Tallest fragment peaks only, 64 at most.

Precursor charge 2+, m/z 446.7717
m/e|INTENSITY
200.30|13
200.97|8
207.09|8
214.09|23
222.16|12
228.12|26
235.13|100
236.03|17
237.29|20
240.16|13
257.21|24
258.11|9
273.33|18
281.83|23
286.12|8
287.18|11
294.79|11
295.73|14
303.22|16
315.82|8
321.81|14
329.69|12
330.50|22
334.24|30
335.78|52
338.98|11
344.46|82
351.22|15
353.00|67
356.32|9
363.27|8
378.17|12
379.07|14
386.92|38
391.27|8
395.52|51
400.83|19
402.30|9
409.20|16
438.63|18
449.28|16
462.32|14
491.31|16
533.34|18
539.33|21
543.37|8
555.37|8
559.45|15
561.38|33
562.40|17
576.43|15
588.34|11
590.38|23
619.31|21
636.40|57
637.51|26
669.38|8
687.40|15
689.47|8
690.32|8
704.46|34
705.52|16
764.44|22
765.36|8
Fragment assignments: 240.16 -> b2-NH3, 257.21 -> b2, 286.12 -> y3-NH3, 303.22 -> y3, 353.00 -> b6^2, 402.30 -> y4, 491.31 -> b4, 539.33 -> y5, 590.38 -> b5, 619.31 -> y6-NH3, 636.40 -> y6, 637.51 -> y6 13C, 687.40 -> b6-NH3, 704.46 -> b6, 705.52 -> b6 13C, 764.44 -> y7, 765.36 -> y7 13C
Proposed sequence: KKPHVNIG (99%)
Share of listed intensity explained: 30%
Termini: one end was not made by the enzyme

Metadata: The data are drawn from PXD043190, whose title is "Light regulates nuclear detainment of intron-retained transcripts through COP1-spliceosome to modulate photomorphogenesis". Sample species: Arabidopsis thaliana. For digestion, trypsin was used. Instrument: Orbitrap Fusion; fragmentation: HCD. Fragment tolerance: 0.5 m/z.